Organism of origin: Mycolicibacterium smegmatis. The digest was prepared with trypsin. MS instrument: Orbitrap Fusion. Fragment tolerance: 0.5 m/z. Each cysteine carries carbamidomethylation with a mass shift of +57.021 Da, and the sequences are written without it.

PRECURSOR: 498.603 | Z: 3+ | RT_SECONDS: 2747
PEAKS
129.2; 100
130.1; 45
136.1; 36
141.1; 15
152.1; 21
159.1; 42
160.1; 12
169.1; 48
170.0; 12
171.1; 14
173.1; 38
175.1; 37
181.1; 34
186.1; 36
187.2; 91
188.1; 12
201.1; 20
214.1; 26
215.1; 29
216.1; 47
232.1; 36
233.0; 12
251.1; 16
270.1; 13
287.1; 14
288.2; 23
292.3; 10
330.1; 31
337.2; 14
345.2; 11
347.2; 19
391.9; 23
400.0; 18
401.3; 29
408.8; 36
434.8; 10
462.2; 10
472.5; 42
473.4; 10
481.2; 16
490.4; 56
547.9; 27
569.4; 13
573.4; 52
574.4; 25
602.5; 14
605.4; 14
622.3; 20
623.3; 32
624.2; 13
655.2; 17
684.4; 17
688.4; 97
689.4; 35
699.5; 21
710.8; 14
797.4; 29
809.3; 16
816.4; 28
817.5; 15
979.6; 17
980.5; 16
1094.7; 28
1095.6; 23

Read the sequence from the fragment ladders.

Since the precursor at m/z 498.603 has charge 3+, its neutral mass is 1492.787 Da.

With water plus a proton (19.018) as the starting point, the y ladder from the C-terminus reads:
y1 175.1: +156.1 = R
y2 288.2: +113.1 = L/I
y3 401.3: +113.1 = L/I
y4 472.5: +71.2 = A
y5 573.4: +100.9 = T
y6 688.4: +115.0 = D
y7 816.4: +128.0 = K/Q
y8 979.6: +163.2 = Y
y9 1094.7: +115.1 = D
Step from the last y ion to MH+: 399.1 = a gap (residues unknown)

For the b series, read from the N-terminus and start from a proton (1.007):
b2 186.1: +185.1 = possibly A + N, or G + K/Q (order not shown)
b3 287.1: +101.0 = T

The complement of y 1094.7 lies 113.0 from b 287.1: L/I

Combined: [gap 185.1]TLDY(K/Q)DTALLR. These steps give only the mass of each gap. L stands for leucine or isoleucine, which have the same mass.

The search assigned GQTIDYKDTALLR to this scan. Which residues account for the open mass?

GQ weighs 185.080, for the gap of 185.1.
The whole peptide comes to 1492.789 Da, against 1492.787 measured.

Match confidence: 0.99
Labelled peaks:
136.1  Y immonium
169.1  b2-NH3
175.1  y1
186.1  b2
270.1  b3-NH3
287.1  b3
288.2  y2
401.3  y3
408.8  y7^2
472.5  y4
473.4  y4+i
490.4  y8^2
573.4  y5
574.4  y5+i
688.4  y6
689.4  y6+i
816.4  y7
817.5  y7+i
979.6  y8
1094.7  y9
1095.6  y9+i